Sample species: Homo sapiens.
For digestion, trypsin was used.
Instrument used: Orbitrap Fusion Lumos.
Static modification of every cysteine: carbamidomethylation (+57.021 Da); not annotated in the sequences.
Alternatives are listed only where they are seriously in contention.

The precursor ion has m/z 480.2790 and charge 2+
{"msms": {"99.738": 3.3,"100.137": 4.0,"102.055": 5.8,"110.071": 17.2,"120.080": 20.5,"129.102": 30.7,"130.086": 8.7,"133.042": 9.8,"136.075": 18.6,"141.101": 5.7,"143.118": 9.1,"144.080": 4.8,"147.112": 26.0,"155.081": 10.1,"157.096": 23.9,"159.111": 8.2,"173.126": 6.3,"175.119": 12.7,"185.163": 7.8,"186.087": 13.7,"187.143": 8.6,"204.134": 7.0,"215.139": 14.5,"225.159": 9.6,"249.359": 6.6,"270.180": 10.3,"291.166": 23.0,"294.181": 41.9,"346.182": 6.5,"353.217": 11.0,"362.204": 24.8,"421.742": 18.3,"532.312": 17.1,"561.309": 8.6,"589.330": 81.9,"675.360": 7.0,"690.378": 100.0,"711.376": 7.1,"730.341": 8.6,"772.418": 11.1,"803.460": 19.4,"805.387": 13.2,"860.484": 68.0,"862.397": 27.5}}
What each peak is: 147.112 -> y1 +K, 204.134 -> y2 +G, 291.166 -> y3 +S, 362.204 -> y4 +A, 532.312 -> y6 +GI, 589.330 -> y7 +G, 690.378 -> y8 +T, 803.460 -> y9 +L, 860.484 -> y10 +G, 157.096 -> b2 +VG, 270.180 -> b3 +L, 130.086 -> y1-NH3, 421.742 -> y10-H2O++, 353.217 -> b4-H2O, 129.102 -> a2, 187.143 -> int LT-CO, 215.139 -> int LT
Top candidate: VGLTGGIASGK
Probability correct: 99%
Formula: C41H74N12O14
Precursor mass error: -1.4 ppm
Explained intensity: 62%
Cleavages seen: 9 of 10
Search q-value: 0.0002
Measured neutral mass: 958.543 Da
Order not shown by the fragments: G6-I7